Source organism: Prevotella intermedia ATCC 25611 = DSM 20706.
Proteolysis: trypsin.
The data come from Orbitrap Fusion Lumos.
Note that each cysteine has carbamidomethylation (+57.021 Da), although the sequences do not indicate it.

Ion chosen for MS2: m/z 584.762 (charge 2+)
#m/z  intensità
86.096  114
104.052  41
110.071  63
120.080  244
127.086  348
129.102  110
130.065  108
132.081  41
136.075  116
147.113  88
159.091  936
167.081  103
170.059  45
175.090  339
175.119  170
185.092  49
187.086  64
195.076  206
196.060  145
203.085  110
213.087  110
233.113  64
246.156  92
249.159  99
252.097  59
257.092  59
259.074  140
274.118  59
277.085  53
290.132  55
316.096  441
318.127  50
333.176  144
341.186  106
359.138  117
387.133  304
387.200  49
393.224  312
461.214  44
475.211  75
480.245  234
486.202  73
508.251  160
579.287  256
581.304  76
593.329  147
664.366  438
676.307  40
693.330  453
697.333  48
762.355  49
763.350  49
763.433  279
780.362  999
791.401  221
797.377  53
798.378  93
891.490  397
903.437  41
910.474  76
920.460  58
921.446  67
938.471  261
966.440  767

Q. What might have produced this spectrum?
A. AMWSNADFAR
Conf.: 99%
Runners-up: none

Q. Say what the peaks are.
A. M immonium 104.052; F immonium 120.080; W immonium 159.091; a2 175.090; y1 175.119; b2 203.085; y2 246.156; int. WS 274.118; int. MW-CO 290.132; int. MW 318.127; y3 393.224; y8-NH3++ 475.211; y4 508.251; y5 579.287; y6-NH3 676.307; y6 693.330; y7-H2O 762.355; y7 780.362; y8 966.440
Probable co-eluting peptide: EM(+15.99)GAVALFGEK/2 at m/z 584.29, with y1 147.113; b2 277.085; y3 333.176; y4 480.245; y5 593.329; y6 664.366; y7 763.433; y9 891.490